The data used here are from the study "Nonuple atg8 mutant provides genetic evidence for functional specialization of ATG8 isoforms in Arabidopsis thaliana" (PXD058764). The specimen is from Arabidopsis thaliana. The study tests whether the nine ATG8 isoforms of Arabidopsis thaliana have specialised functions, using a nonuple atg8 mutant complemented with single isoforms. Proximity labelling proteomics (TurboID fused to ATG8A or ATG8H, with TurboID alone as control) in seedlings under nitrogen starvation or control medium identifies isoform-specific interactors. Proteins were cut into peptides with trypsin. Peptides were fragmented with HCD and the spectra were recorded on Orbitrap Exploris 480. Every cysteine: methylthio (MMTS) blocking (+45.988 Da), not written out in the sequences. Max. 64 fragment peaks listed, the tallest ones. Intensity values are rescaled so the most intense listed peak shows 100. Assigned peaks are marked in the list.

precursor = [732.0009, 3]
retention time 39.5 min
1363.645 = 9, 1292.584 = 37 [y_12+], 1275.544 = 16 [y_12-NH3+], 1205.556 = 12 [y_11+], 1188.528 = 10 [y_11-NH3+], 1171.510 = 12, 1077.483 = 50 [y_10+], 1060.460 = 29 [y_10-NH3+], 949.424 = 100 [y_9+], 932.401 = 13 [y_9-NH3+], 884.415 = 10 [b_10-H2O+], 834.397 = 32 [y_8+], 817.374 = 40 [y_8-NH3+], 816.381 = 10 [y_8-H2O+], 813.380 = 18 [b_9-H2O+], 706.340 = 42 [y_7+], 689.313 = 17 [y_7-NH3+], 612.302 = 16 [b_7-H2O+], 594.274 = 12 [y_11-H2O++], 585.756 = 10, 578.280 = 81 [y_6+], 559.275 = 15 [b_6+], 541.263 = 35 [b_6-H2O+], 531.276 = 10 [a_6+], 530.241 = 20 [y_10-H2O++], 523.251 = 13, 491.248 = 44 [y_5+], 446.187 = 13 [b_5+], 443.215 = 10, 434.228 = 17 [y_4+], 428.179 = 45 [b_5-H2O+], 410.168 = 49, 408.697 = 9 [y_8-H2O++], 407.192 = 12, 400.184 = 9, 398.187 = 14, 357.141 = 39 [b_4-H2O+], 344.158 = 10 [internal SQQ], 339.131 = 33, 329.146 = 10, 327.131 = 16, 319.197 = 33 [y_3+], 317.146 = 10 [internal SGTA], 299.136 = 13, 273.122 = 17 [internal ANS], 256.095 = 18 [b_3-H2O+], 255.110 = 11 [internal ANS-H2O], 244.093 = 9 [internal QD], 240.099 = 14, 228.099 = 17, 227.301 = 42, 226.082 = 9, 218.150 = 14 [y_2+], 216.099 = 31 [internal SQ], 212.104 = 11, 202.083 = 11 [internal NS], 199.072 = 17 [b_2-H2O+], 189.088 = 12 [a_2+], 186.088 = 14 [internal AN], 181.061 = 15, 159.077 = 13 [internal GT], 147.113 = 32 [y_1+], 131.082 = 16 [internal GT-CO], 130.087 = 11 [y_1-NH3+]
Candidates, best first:
1. ESGTALANSASQQDQQSGDTAK, 99%
Theoretical neutral mass: 2192.9782 Da | Precursor error: +1.2 ppm | Share of listed intensity explained: 77% | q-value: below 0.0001 | Observed mass: 2192.981 Da